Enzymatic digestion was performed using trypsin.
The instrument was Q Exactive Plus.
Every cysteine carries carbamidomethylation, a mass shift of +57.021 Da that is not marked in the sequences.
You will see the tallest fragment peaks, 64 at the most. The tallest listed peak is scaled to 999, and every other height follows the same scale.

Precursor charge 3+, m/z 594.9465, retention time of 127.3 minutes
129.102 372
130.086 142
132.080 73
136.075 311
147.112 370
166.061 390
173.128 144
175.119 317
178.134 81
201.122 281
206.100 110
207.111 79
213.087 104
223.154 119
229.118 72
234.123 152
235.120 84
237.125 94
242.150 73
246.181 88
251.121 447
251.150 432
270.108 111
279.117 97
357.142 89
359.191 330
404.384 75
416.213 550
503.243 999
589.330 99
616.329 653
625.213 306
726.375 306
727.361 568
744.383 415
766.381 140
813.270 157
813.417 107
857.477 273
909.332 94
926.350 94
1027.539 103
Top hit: MTMNM(+15.99)MGLLQLSGPDK
Match confidence: 0.35
Next best: MTM(+15.99)NMMGLLQLSGPDK 0.35; M(+15.99)TMNMMGLLQLSGPDK 0.25
These differ only in where the modification sits.
Measured neutral mass: 1781.818 Da
Fragment ions for the first candidate:
129.102: y1-H2O
130.086: y1-NH3
147.112: y1
173.128: internal LS-CO
201.122: internal LS
213.087: internal PD
242.150: internal LQ
270.108: internal GPD
357.142: internal SGPD
359.191: y3
416.213: y4
503.243: y5
616.329: y6
625.213: b5
726.375: y7-H2O
727.361: y7-NH3
744.383: y7
813.270: b7
857.477: y8
909.332: b8-NH3
926.350: b8